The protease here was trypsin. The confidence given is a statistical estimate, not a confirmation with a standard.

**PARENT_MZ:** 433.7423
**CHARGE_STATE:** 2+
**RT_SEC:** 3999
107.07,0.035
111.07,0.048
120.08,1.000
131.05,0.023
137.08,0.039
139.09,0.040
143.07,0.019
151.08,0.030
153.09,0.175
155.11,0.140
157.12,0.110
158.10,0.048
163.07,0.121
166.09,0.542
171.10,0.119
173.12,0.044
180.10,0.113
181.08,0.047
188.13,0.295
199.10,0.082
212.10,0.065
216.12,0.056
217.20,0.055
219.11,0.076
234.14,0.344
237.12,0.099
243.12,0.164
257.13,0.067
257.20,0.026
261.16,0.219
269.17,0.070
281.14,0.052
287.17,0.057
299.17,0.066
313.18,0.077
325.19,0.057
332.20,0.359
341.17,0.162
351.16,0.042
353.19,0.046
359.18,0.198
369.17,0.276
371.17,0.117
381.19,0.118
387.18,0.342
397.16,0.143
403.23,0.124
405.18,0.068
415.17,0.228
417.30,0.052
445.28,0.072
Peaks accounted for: 120.08 is F immonium, 166.09 is y1, 219.11 is y2-18, 237.12 is y2, 257.13 is int ANA, 261.16 is b2, 299.17 is int IAN, 332.20 is b3, 445.28 is b4
Sequence: IFAIANAF (prob. 0.99)
Modified residues: none
Molecular formula: C43H63N9O10
Theoretical neutral mass: 865.4698 Da
Matched intensity: 36%
Termini: one end was not made by the enzyme
Stretches of unproven order: I1-F2, A5-N6